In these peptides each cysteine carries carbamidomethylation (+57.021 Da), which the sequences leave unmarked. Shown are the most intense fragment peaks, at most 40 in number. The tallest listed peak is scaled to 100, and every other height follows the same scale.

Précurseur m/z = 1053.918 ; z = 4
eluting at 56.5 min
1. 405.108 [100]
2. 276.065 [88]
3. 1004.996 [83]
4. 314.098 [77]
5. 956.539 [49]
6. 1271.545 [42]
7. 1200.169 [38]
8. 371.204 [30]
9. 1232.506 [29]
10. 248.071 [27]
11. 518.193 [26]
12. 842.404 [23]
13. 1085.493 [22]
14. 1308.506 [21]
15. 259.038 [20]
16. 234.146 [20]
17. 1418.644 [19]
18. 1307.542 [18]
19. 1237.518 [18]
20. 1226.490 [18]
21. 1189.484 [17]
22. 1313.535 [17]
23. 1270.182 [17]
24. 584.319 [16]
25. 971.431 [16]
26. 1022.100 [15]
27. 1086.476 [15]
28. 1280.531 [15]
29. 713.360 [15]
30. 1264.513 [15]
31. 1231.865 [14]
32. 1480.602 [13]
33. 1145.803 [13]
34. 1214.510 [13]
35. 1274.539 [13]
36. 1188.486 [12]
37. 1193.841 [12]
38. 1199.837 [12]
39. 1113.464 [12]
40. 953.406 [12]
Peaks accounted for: 234.146 y2; 248.071 a2; 276.065 b2; 371.204 y3; 405.108 b3; 518.193 b4; 584.319 y5; 713.360 y6; 842.404 y7; 971.431 y8; 1085.493 y9; 1189.484 y30 3+; 1214.510 y10; 1226.490 b10; 1232.506 y31 3+; 1270.182 y32 3+; 1271.545 y11; 1418.644 y12
Candidates: {"DCELENQEAHEQDGNDELKDS[Phospho]EEFGENEEENVHSK": "90%"}
Intensity explained: 51% | Bond coverage: 15 of 34 | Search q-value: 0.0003 | Protein's organism: Homo sapiens

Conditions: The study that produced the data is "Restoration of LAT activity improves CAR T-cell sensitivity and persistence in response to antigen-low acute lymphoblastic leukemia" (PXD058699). Sample organism: Homo sapiens. Digestion of the proteins employed trypsin. Spectra were recorded on Q Exactive HF-X using HCD fragmentation.